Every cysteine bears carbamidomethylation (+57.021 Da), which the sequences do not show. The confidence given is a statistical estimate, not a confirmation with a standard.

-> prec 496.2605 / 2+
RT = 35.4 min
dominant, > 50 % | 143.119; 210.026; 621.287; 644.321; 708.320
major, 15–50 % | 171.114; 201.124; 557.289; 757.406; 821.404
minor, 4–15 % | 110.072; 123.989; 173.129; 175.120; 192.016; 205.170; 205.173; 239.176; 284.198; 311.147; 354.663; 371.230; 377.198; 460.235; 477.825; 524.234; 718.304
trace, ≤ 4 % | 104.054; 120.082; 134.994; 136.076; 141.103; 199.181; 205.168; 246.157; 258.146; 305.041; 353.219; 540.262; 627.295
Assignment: GLISPM[+15.9949]MAR, probability 0.95; or GLISPMM[+15.9949]AR, probability 0.05
PTMs: oxidation on M6; Chemical formula: C41H74N12O12S2; Bond coverage: 7 of 8; Species: Homo sapiens; Measured neutral mass: 990.506 Da; Order not shown by the fragments: G1-L2
Assignments, taking the likeliest candidate: 104.054 (imm M) | 143.119 (a2) | 171.114 (b2) | 173.129 (int IS-CO) | 175.120 (y1) | 201.124 (int IS) | 246.157 (y2) | 284.198 (b3) | 311.147 (y5++) | 353.219 (b4-H2O) | 354.663 (y6++) | 371.230 (b4) | 377.198 (y3) | 460.235 (y4-CH4SO) | 524.234 (y4) | 557.289 (y5-CH4SO) | 621.287 (y5) | 644.321 (y6-CH4SO) | 708.320 (y6) | 757.406 (y7-CH4SO) | 821.404 (y7)

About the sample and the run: This one is from Homo sapiens. Protein digestion was performed with trypsin. Fragmentation: HCD.